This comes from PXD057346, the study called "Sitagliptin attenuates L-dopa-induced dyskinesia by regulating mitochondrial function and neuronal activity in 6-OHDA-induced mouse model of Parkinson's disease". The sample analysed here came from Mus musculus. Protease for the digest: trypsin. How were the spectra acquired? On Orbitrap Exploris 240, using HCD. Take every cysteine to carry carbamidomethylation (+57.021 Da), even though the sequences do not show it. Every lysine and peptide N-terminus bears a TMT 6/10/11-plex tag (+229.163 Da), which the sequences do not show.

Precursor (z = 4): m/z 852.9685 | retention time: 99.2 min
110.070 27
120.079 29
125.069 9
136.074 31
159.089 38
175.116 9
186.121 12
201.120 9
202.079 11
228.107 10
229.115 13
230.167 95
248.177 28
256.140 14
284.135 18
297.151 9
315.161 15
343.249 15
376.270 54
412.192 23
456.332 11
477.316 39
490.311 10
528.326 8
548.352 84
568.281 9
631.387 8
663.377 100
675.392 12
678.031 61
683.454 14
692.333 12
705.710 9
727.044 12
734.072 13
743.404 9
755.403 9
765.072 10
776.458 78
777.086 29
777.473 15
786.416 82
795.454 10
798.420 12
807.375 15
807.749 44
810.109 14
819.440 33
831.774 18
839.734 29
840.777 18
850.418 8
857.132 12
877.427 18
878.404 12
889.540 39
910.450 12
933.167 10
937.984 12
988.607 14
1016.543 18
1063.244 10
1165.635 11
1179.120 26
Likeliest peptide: LILNYSPRDKEEDM(+15.99)LEVLLDATK
Estimated probability: 99%
Mods: oxidation on M14
Calculated monoisotopic mass: 3407.8830 Da
Mass error: -11.2 ppm
Bond coverage: 12 of 22
From protein: Tenascin-R (Tnr, Q8BYI9)
Location: 804-826
Taxon: Mus musculus
Order not fixed by the main ion series: L3-N4, Y5-D13, L15-E16
Explained peaks: 376.270 -> y1, 477.316 -> y2, 548.352 -> y3, 663.377 -> y4, 776.458 -> y5, 889.540 -> y6, 988.607 -> y7, 343.249 -> b1, 456.332 -> b2, 683.454 -> b4, 1016.543 -> b13(2+), 678.031 -> b13(3+), 727.044 -> b14(3+), 807.749 -> b16(3+), 840.777 -> b17(3+), 201.120 -> internal EV-28, 229.115 -> internal EV, 136.074 -> imm Y, 230.167 -> cleaved tag